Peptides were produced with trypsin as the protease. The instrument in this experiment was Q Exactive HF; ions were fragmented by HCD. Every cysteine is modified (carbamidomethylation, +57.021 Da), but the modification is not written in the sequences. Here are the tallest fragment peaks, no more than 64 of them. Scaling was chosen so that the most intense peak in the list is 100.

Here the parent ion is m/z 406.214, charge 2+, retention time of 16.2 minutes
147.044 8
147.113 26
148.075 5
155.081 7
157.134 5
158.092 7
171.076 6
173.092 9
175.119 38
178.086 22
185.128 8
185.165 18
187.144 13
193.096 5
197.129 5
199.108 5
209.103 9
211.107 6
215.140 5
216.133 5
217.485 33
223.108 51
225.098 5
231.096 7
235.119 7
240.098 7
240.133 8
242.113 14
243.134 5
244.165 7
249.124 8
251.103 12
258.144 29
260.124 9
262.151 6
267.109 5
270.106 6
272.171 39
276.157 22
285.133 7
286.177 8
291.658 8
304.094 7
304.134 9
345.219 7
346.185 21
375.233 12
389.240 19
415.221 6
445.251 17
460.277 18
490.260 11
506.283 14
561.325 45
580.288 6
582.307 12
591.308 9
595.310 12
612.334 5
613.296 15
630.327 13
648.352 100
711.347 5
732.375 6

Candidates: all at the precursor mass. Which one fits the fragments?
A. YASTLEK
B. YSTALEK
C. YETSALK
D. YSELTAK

YSTALEK, listed as B.

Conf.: 99%
Fragment ions:
147.113,y1
223.108,a2
242.113,int(STA-H2O)
251.103,b2
258.144,y2-H2O
260.124,int(STA)
276.157,y2
286.177,int(TAL)
389.240,y3
415.221,int(TALE)
460.277,y4
561.325,y5
648.352,y6